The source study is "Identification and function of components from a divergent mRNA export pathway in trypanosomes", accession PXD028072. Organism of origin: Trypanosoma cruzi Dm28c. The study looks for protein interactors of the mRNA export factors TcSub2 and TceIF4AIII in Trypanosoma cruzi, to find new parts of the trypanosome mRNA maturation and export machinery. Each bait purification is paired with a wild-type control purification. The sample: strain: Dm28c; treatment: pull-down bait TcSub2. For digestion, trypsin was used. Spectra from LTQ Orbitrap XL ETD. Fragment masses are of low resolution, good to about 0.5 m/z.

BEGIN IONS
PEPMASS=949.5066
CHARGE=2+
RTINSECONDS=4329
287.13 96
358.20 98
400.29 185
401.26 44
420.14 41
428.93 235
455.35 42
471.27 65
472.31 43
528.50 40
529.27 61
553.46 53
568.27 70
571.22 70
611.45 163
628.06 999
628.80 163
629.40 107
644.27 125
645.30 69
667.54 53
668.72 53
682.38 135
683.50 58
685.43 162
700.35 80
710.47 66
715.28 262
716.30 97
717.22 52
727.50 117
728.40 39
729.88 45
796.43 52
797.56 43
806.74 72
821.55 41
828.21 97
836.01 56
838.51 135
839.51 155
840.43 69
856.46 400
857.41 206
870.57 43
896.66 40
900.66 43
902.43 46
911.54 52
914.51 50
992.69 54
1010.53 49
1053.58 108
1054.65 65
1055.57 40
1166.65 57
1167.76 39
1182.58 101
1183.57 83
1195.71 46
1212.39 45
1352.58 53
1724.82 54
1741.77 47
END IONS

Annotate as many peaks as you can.
727.50 y6; 856.46 y7 +E; 685.43 y12++; 1724.82 y15 +IIE; 287.13 b2 +[+42.0106]-MI; 400.29 b3 +I; 529.27 b4 +E; 644.27 b5 +D; 715.28 b6 +A; 828.21 b7 +I; 611.45 y5-NH3; 710.47 y6-NH3; 838.51 y7-H2O; 839.51 y7-NH3; 1053.58 y9-NH3; 1166.65 y10-NH3; 1352.58 y12-NH3; 628.06 y11++ or y5; 401.26 b3 13C; 645.30 b5 13C; 716.30 b6 13C; 728.40 y6 13C; 840.43 y7-NH3 13C; 857.41 y7 13C; 1054.65 y9-NH3 13C; 1167.76 y10-NH3 13C

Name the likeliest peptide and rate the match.
[+42.0106]-MIIEDAIVDEVPTVRR, probability 0.99

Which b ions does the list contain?
b2, b3, b4, b5, b6 and b7.

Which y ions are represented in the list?
y6, y7, y12 and y15.

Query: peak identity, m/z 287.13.
That's b2 at m/z 287.13, in other words the first 2 residues (MI), charge 1+.

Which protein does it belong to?
Exon junction complex component (Y14, Q5EFD1), residues 1 to 16; it is shared, with other genes numbering 2.